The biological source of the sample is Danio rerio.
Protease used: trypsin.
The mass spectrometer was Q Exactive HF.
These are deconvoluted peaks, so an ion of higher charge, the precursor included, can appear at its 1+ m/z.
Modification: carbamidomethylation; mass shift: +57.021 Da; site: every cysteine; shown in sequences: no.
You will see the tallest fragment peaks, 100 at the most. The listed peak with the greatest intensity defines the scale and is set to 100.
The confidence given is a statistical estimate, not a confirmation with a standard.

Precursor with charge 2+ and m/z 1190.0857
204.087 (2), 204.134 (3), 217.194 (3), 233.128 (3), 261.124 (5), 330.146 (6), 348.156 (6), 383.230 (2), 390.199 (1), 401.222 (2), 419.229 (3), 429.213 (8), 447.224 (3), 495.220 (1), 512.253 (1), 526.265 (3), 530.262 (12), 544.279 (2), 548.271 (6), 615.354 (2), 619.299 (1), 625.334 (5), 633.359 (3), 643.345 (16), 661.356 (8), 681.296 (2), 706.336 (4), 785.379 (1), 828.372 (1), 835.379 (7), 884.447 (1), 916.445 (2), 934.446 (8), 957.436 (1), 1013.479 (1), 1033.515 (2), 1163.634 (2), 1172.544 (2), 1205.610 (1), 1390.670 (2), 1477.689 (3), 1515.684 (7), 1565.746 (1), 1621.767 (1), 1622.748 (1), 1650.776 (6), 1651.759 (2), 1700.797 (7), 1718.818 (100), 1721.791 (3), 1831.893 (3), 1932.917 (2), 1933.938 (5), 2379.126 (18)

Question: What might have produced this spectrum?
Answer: PYSVTLPGSSGQTAVVESTQADGK (confidence 99%)

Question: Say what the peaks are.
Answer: 204.134 (y2), 390.199 (y4), 619.299 (y6), 706.336 (y7), 835.379 (y8), 934.446 (y9), 1033.515 (y10), 1205.610 (y12), 1390.670 (y14), 1621.767 (y17), 1718.818 (y18), 1831.893 (y19), 916.445 (y19 2+), 261.124 (b2), 348.156 (b3), 447.224 (b4), 548.271 (b5), 661.356 (b6), 1700.797 (y18-H2O), 330.146 (b3-H2O), 429.213 (b4-H2O), 530.262 (b5-H2O), 643.345 (b6-H2O), 884.447 (b9-H2O), 233.128 (a2), 419.229 (a4), 633.359 (a6)